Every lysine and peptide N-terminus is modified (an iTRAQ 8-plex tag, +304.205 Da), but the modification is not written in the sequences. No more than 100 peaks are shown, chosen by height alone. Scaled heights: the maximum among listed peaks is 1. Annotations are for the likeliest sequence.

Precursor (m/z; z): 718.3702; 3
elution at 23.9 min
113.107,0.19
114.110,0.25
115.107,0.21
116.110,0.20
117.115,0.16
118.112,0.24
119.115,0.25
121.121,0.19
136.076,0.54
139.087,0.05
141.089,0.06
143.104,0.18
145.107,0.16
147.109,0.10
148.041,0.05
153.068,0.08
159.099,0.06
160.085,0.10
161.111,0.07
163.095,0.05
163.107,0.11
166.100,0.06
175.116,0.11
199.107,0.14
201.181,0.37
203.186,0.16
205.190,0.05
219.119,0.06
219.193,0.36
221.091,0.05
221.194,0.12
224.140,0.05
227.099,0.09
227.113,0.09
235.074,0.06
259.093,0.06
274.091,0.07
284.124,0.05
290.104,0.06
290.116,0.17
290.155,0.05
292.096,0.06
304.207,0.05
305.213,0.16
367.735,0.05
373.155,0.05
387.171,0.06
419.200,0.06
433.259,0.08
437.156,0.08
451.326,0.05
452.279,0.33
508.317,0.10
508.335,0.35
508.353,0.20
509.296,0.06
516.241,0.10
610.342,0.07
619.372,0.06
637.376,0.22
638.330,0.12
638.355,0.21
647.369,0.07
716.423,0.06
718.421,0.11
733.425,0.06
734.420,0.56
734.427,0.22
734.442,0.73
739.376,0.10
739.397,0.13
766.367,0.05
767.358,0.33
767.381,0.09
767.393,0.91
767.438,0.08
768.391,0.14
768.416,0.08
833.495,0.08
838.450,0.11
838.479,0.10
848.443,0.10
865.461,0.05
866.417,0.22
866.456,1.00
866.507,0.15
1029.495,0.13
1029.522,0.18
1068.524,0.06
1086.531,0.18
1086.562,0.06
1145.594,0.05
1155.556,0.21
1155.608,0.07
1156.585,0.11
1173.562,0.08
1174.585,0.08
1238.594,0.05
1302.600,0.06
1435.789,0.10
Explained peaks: y1 +K = 451.33, y2 +G = 508.34, y3 +E = 637.38, y4 +P = 734.44, y5 +V = 833.50, b1 +F = 452.28, b2 +G = 509.30, b3 +E = 638.36, b4 +E = 767.39, b5 +V = 866.46, b6 +Y = 1029.52, b7 +G = 1086.53, b8 +S = 1173.56, y3-H2O = 619.37, y4-H2O = 716.42, b5-H2O = 848.44, b7-H2O = 1068.52, b8-H2O = 1155.56, b9-H2O = 1302.60, a3 = 610.34, internal YG = 221.09, internal SM(+15.99) = 235.07, internal EE = 259.09, internal PEG = 284.12, internal GSM(+15.99) = 292.10, imm(Y) = 136.08, intact tag = 305.21, reporter = 113.11, reporter = 114.11, reporter = 115.11, reporter = 116.11, reporter = 117.12, reporter = 118.11, reporter = 119.12, reporter = 121.12, b4 iso1 = 768.39
Possible peptides:
#1 FGEEVYGSM(+15.99)VPEGK (confidence 0.99)
Mods: oxidation on M9; Formula: C82[13C]14H149N21[15N]2O30S; Calculated mass: 2152.0972 Da; Matched intensity: 52%; Backbone bonds with an ion: 13 of 13; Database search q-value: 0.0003; Protein: Indolepyruvate ferredoxin oxidoreductase subunit beta (TEU_00510, A0A097QR35); Organism: Thermococcus eurythermalis; Residues whose order the peaks leave open: none

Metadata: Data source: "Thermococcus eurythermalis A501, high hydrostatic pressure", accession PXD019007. The sample material stems from Thermococcus eurythermalis. Sample conditions: strain: A501; material: cells; medium: Thermococcales rich medium; genome: CP008887-CP008888. Peptides were generated by digestion with trypsin. Mass spectrometer used: TripleTOF 5600.